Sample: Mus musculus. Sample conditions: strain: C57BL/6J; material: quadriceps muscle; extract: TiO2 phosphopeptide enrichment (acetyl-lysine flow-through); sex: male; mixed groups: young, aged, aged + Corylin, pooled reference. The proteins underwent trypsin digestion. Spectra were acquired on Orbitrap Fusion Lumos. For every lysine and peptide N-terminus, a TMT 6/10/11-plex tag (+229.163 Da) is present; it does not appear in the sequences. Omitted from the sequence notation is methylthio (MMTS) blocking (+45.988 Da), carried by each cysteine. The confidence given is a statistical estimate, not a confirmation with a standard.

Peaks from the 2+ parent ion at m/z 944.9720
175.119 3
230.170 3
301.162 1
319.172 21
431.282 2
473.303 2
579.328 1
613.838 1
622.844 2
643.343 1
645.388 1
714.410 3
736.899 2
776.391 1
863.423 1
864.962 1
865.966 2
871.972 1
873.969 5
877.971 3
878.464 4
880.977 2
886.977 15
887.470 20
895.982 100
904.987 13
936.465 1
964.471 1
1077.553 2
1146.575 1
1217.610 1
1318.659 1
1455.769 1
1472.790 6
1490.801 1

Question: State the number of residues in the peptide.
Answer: Peptide length = 16 residues.

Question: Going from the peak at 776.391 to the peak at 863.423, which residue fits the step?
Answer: The step is 87.032; serine (S) has residue mass 87.032 and matches it.

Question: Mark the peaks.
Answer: 175.119 [y1] | 319.172 [y3] | 776.391 [y8] | 863.423 [y9] | 964.471 [y10] | 1077.553 [y11] | 473.303 [b2] | 645.388 [b4] | 301.162 [y3-H2O] | 1146.575 [y12-H3PO4] | 1217.610 [y13-H3PO4] | 1318.659 [y14-H3PO4] | 714.410 [b5-H3PO4] | 579.328 [b10-H3PO4++] | 622.844 [b11-H3PO4++] | 1472.790 [b13-H3PO4] | 736.899 [b13-H3PO4++] | 895.982 [precursor-H3PO4++] | 936.465 [precursor-NH3++] | 230.170 [whole tag]

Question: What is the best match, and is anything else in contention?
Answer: SRTAS[+79.9663]LTSAASIDGSR, secure, 99%

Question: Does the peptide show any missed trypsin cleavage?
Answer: Missed after R2; count 1.

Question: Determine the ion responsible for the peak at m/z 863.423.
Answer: mz=863.423; ion=y9; description=the last 9 residues (SAASIDGSR), charge 1+